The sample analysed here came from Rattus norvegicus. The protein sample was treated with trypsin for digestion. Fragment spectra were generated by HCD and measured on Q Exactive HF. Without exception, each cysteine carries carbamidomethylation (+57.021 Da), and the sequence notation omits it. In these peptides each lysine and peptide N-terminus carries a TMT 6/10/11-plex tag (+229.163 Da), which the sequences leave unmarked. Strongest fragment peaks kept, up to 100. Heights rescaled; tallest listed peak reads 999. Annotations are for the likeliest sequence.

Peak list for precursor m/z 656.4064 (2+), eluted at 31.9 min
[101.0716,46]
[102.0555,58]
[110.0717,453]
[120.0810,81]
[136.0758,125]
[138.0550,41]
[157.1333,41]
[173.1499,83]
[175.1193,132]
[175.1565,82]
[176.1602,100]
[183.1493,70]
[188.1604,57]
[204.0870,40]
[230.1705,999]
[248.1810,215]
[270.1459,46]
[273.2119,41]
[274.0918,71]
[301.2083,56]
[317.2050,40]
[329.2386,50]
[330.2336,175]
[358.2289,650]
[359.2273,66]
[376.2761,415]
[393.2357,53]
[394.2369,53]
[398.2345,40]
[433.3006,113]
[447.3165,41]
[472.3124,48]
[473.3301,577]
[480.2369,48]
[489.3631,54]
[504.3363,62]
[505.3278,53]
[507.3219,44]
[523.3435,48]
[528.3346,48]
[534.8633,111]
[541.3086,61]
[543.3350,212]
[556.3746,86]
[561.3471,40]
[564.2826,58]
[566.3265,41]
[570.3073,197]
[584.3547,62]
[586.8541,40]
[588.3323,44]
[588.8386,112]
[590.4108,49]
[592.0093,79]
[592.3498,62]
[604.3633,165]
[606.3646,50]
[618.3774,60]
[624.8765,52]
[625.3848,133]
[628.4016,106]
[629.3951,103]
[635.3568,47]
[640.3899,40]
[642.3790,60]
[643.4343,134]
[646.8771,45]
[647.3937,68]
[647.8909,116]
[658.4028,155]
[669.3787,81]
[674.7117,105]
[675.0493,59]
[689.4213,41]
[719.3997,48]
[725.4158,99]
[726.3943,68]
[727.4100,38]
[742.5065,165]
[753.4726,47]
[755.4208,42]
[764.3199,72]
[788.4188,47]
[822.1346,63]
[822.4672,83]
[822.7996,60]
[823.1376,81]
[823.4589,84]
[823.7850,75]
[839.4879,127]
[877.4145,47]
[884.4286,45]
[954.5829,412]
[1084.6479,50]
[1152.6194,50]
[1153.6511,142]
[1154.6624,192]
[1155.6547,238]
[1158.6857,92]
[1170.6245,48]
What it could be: unidentified